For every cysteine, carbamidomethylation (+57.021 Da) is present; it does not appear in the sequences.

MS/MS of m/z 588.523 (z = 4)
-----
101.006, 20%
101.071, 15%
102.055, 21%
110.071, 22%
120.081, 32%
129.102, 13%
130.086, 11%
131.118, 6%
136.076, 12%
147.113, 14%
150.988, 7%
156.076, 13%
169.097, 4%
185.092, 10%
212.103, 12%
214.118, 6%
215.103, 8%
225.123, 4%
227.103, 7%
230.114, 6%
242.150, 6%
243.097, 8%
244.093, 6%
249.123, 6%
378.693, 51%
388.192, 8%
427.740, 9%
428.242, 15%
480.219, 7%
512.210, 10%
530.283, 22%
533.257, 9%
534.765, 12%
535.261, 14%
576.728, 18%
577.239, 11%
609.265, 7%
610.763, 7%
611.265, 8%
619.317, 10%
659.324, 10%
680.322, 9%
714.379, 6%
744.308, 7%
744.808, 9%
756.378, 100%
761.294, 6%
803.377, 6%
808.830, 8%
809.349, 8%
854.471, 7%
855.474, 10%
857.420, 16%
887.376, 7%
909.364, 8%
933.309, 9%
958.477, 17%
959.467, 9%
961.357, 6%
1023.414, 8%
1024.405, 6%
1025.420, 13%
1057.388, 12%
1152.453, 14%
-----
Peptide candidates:
  VNEHEQDGNELQTTPEFRAH (confidence 99%)
Mods: none | Chemical formula: C98H147N31O37 | Explained intensity: 58% | Cleavages seen: 12 of 19 | Neutral mass: 2350.063 Da | Stretches of unproven order: V1-N2, E3-H4, Q6-G8, L11-Q12, F17-A19
Fragment ions:
-----
101.006, 20% none
101.071, 15% Q immonium
102.055, 21% E immonium
110.071, 22% H immonium
120.081, 32% F immonium
129.102, 13% none
130.086, 11% none
131.118, 6% none
136.076, 12% none
147.113, 14% none
150.988, 7% none
156.076, 13% y1
169.097, 4% none
185.092, 10% none
212.103, 12% internal QT-H2O
214.118, 6% b2
215.103, 8% none
225.123, 4% none
227.103, 7% internal PE
230.114, 6% internal QT
242.150, 6% internal LQ
243.097, 8% none
244.093, 6% internal NE
249.123, 6% none
378.693, 51% y6 2+
388.192, 8% none
427.740, 9% none
428.242, 15% none
480.219, 7% b4
512.210, 10% b9 2+
530.283, 22% y4
533.257, 9% none
534.765, 12% y9-H2O 2+
535.261, 14% y9-NH3 2+
576.728, 18% b10 2+
577.239, 11% none
609.265, 7% b5
610.763, 7% none
611.265, 8% none
619.317, 10% none
659.324, 10% y5
680.322, 9% none
714.379, 6% none
744.308, 7% none
744.808, 9% none
756.378, 100% y6
761.294, 6% none
803.377, 6% none
808.830, 8% none
809.349, 8% none
854.471, 7% none
855.474, 10% none
857.420, 16% y7
887.376, 7% none
909.364, 8% b8
933.309, 9% none
958.477, 17% y8
959.467, 9% none
961.357, 6% none
1023.414, 8% b9
1024.405, 6% none
1025.420, 13% none
1057.388, 12% none
1152.453, 14% b10
-----

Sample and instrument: Organism: Homo sapiens. Conditions of this sample: method: Q Exactive, LC-MS/MS. Fragmentation = HCD.